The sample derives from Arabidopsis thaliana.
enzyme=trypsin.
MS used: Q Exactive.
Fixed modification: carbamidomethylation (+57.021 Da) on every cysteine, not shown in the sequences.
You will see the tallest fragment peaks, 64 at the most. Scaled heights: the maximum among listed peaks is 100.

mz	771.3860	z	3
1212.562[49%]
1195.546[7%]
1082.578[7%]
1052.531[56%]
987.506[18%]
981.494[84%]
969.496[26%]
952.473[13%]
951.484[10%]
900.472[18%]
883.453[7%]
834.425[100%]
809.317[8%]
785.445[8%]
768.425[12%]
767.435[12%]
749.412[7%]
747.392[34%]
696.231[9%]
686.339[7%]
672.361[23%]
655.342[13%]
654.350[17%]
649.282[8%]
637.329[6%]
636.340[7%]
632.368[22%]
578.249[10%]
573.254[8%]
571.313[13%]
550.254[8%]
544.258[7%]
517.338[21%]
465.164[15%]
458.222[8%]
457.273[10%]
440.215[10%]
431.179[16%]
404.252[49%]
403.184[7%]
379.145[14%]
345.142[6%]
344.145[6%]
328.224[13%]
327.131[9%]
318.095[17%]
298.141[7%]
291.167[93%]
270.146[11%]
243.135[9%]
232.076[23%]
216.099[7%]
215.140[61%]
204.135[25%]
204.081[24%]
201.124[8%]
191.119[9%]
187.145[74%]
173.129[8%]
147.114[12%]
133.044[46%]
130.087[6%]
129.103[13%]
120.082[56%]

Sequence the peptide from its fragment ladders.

The neutral mass calculated from the precursor m/z 771.3860 and charge 3+ is 2311.136 Da.

Starting from water plus a proton (19.018), the y series reads from the C-terminus:
y1 147.114: +128.096 = K
y2 204.135: +57.021 = G
y3 291.167: +87.032 = S
y4 404.252: +113.085 = L/I
y5 517.338: +113.086 = L/I
y6 632.368: +115.030 = D
y7 747.392: +115.024 = D
y8 834.425: +87.033 = S
y9 981.494: +147.069 = F
y10 1052.531: +71.037 = A
y11 1212.562: +160.031 = C(+57.02)
From the final y ion to the whole peptide (MH+): 1099.58 = residues not identified by this step

With a proton (1.007) as the starting point, the b ladder from the N-terminus reads:
b2 215.140: +214.133 = a gap consistent with L/I + T
b3 328.224: +113.084 = L/I
b4 457.273: +129.049 = E
b5 571.313: +114.040 = N
b6 672.361: +101.048 = T
b7 785.445: +113.084 = L/I
b8 900.472: +115.027 = D
b9 987.506: +87.034 = S

Between the cleavages of b 987.506 and y 1212.562, by the precursor mass: 113.08 = L/I

Combined: [214.133 Da]LENTLDSLCAFSDDLLSGK. These steps give only the mass of each gap. Read L as L or I.

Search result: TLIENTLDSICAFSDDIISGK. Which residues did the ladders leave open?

214.133 Da is TL, whose residues add up to 214.132.
Peptide mass: 2311.125 Da (calculated).

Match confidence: 99%
Assigned peaks: [(120.082, "immonium F"), (129.103, "y1-H2O"), (130.087, "y1-NH3"), (133.044, "immonium C(cam)"), (147.114, "y1"), (173.129, "internal SI-CO"), (187.145, "a2"), (201.124, "internal SI"), (204.081, "internal CA-CO"), (204.135, "y2"), (215.140, "b2"), (216.099, "internal NT"), (232.076, "internal CA"), (243.135, "internal IE"), (291.167, "y3"), (318.095, "internal SDD"), (327.131, "internal ENT-H2O"), (328.224, "b3"), (344.145, "internal DDI"), (345.142, "internal ENT"), (379.145, "internal CAF"), (404.252, "y4"), (431.179, "internal SDDI"), (457.273, "b4"), (465.164, "internal FSDD"), (517.338, "y5"), (571.313, "b5"), (632.368, "y6"), (654.350, "b6-H2O"), (672.361, "b6"), (747.392, "y7"), (767.435, "b7-H2O"), (768.425, "b7-NH3"), (785.445, "b7"), (834.425, "y8"), (883.453, "b8-NH3"), (900.472, "b8"), (969.496, "b9-H2O"), (981.494, "y9"), (987.506, "b9"), (1052.531, "y10"), (1082.578, "b10-H2O"), (1195.546, "y11-NH3"), (1212.562, "y11")]